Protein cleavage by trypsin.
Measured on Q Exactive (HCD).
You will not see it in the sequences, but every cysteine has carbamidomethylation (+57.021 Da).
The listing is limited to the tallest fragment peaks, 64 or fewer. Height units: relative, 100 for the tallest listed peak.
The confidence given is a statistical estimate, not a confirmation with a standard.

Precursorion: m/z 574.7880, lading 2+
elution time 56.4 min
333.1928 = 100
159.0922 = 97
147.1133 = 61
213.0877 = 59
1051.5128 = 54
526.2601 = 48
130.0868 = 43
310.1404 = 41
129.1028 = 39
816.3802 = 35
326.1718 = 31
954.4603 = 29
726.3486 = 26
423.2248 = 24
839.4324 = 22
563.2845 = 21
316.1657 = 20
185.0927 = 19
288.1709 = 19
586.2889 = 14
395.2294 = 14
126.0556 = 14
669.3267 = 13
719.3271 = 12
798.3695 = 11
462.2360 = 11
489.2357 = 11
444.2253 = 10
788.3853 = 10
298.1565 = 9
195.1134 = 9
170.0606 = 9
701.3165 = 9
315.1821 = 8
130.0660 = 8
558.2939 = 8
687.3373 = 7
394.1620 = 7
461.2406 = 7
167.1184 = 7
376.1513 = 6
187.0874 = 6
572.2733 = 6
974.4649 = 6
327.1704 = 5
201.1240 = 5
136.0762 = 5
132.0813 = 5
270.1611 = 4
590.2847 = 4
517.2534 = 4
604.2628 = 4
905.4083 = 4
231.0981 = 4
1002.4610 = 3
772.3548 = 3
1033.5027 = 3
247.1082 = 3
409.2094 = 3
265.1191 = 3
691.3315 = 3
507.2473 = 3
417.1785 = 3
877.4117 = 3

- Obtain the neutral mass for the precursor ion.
  1147.561 Da, which is the difference m/z − 1.00728 multiplied by 2.

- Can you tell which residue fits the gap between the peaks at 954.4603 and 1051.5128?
  The interval measures 97.0525 and matches proline (P), residue mass 97.0528.

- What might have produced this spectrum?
  PPDIYTEWK (prob. 0.99)

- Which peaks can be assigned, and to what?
  129.10 y1-H2O; 130.09 y1-NH3; 136.08 imm. Y; 147.11 y1; 159.09 imm. W; 167.12 a2; 185.09 int PD-CO; 195.11 b2; 213.09 int PD; 231.10 int TE; 247.11 int YT-H2O; 265.12 int YT; 310.14 b3; 315.18 y2-H2O; 316.17 y2-NH3; 326.17 int PDI; 333.19 y2; 376.15 int YTE-H2O; 394.16 int YTE; 395.23 a4; 417.18 int TEW; 423.22 b4; 444.23 y3-H2O; 462.24 y3; 489.24 int PDIY; 507.25 int IYTE; 517.25 y8-H2O^2; 526.26 y8^2; 558.29 a5; 563.28 y4; 586.29 b5; 590.28 int PDIYT; 669.33 b6-H2O; 687.34 b6; 719.33 int PDIYTE; 726.35 y5; 788.39 a7; 798.37 b7-H2O; 816.38 b7; 839.43 y6; 954.46 y7; 974.46 a8; 1002.46 b8; 1033.50 y8-H2O; 1051.51 y8